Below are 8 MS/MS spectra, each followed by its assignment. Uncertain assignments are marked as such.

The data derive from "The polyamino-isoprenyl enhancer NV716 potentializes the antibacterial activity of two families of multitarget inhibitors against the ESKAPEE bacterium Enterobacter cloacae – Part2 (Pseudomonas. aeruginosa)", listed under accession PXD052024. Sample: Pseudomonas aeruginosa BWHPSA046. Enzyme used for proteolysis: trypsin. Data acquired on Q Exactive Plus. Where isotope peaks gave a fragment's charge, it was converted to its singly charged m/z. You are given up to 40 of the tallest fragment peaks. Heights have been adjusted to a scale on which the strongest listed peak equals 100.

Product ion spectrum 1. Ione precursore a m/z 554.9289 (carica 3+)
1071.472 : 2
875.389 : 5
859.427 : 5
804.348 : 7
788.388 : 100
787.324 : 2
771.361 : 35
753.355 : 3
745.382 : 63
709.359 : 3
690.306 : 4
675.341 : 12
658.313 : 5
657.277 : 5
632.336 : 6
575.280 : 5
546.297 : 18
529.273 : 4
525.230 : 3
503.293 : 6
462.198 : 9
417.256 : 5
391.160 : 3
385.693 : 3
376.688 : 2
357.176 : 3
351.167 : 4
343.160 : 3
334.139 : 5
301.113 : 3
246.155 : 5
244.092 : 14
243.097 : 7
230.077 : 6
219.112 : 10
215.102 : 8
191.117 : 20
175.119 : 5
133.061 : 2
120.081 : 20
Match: unassigned

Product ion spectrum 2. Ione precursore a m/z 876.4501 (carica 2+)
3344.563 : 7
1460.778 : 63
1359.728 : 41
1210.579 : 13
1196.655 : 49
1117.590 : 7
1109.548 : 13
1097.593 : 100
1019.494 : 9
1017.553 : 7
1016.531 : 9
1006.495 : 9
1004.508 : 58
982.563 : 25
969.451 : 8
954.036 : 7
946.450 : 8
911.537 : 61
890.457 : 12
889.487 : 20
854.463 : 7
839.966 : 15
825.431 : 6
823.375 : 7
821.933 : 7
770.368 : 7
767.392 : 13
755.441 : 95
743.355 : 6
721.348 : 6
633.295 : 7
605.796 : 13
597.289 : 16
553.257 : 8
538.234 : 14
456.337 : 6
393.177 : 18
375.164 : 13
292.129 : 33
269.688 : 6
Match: YQTYVDAGVPE[+57.0215]LLAR
Probability: 70%
Fragment ions:
- y6, 755.44
- y8, 911.54
- y9, 982.56
- y10, 1097.59
- y11, 1196.66
- y12, 1359.73
- y13, 1460.78
- b2, 292.13
- b3, 393.18
- b3-H2O, 375.16
- b4-H2O, 538.23

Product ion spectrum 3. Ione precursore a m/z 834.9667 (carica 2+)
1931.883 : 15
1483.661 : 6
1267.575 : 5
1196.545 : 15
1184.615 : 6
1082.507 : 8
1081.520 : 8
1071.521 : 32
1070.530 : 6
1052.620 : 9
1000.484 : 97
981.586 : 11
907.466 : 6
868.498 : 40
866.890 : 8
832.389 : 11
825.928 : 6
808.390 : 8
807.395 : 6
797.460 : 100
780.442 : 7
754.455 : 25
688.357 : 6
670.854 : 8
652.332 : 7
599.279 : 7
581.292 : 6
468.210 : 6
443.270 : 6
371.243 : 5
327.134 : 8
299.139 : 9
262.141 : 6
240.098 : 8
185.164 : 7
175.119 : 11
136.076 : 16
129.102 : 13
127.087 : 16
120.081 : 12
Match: VISSTEALAPGSLPK[+43.0058]R
Probability: 40%
Fragment ions:
- y1, 175.12
- y3, 443.27
- y7, 797.46
- y8, 868.50
- y9, 981.59
- y10, 1052.62
- b7, 688.36
- y7-NH3, 780.44
- a2, 185.16

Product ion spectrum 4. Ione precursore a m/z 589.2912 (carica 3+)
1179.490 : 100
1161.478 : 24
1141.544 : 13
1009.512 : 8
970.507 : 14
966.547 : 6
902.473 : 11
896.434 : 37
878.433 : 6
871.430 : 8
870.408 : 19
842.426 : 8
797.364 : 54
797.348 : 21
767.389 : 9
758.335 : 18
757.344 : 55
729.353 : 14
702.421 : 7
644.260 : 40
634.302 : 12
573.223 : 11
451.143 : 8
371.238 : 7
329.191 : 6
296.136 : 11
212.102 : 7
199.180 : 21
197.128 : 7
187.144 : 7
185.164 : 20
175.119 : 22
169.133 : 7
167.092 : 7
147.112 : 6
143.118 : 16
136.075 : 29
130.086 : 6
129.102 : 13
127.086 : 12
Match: DRGEDALIVYD[+57.0215]DLSK
Probability: 35%
Lower-ranked matches: DRGEDALIVYDD[+57.0215]LSK (prob. 35%)
Positional isomers that this scan does not fully resolve.
Fragment ions (top candidate):
- y1, 147.11
- y5, 634.30
- y6, 797.36
- y7, 896.43
- y8, 1009.51
- b5, 573.22
- b6, 644.26
- b7, 757.34
- y1-H2O, 129.10
- y1-NH3, 130.09
- a7, 729.35
- int YD[+57.0215]D, 451.14
- Imm-Y, 136.08

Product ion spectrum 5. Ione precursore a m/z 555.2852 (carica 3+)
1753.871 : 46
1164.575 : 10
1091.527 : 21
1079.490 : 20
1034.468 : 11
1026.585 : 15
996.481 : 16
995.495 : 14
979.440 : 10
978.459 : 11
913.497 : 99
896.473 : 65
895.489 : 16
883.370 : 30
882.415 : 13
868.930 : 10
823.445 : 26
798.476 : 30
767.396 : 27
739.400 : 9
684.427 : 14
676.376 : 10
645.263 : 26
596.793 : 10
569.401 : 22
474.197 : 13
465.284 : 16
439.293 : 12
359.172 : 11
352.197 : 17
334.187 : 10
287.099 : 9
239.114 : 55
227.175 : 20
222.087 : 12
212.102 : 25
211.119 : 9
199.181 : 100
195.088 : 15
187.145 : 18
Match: no peptide assigned

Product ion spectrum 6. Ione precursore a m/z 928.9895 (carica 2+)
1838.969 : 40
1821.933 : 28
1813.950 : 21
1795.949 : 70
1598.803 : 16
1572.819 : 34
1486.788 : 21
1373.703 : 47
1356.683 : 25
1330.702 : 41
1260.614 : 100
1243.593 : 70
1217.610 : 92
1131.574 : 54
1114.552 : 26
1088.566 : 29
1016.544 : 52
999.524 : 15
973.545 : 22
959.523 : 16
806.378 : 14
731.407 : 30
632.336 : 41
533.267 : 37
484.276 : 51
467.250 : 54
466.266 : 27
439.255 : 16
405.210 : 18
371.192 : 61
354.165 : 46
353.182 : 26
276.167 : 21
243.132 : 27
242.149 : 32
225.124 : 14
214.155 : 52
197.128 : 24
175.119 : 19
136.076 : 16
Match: QIELIEDGGK[+43.0058]VVQETR
Probability: 90%
Chemical formula: C78H133N23O29
Error: +0.3 ppm
Fragment ions:
- y1, 175.12
- y2, 276.17
- y3, 405.21
- y4, 533.27
- y5, 632.34
- y6, 731.41
- y8, 959.52
- y9, 1016.54
- y10, 1131.57
- y11, 1260.61
- y12, 1373.70
- y13, 1486.79
- b2, 242.15
- b3, 371.19
- b4, 484.28
- y9-NH3, 999.52
- y10-NH3, 1114.55
- y11-NH3, 1243.59
- y12-NH3, 1356.68
- y14-NH3, 1598.80
- b2-NH3, 225.12
- b3-H2O, 353.18
- b3-NH3, 354.17
- b4-H2O, 466.27
- b4-NH3, 467.25
- a2, 214.16
- int IE, 243.13

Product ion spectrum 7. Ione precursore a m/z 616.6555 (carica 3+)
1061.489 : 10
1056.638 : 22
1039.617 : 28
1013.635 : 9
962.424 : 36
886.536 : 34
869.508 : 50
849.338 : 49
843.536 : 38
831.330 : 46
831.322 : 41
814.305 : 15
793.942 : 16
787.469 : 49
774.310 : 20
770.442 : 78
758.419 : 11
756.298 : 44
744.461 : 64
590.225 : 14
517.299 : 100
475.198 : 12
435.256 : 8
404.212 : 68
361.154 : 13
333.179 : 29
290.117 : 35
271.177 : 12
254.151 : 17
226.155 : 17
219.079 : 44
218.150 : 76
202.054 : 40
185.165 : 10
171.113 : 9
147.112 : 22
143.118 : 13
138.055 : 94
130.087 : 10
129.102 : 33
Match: AM[+15.9949]AANDTTGLVK[+43.0058]VIADAK
Probability: 90%
Chemical formula: C77H134N22O28S
Error: -0.6 ppm
Fragment ions:
- y1, 147.11
- y2, 218.15
- y3, 333.18
- y4, 404.21
- y5, 517.30
- y7, 787.47
- y8, 886.54
- y10, 1056.64
- b2, 219.08
- b3, 290.12
- b4, 361.15
- b5, 475.20
- b6, 590.23
- b9, 849.34
- b10, 962.42
- b11, 1061.49
- y1-H2O, 129.10
- y1-NH3, 130.09
- y7-NH3, 770.44
- y8-NH3, 869.51
- y8-NH3++, 435.26
- y10-NH3, 1039.62
- b8-H2O, 774.31
- b9-H2O, 831.33
- int GL-CO, 143.12
- int GL, 171.11
- int VK[+43.0058], 271.18

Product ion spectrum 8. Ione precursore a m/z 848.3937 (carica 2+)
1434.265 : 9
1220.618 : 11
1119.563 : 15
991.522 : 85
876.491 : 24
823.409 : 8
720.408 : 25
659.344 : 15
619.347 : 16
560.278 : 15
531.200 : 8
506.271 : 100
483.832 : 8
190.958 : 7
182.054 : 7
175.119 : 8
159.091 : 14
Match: SSGDETQN[+0.9840]GVTLPAYR
Probability: 99%
Chemical formula: C70H110N20O29
Error: -1.1 ppm
Fragment ions:
- y1, 175.12
- y4, 506.27
- y5, 619.35
- y6, 720.41
- y8, 876.49
- y9, 991.52
- y10, 1119.56
- y11, 1220.62